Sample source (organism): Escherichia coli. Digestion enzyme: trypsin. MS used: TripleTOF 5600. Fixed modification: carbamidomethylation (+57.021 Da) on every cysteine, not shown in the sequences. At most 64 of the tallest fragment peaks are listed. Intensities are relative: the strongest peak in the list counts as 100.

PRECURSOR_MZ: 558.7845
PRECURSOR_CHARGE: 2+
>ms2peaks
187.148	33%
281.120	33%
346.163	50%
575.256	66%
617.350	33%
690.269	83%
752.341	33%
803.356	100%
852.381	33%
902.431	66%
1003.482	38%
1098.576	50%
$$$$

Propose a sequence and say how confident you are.
- ITVLDNDGNR: firm

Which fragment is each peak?
m/z 575.26: y5
m/z 690.27: y6
m/z 803.36: y7
m/z 902.43: y8
m/z 1003.48: y9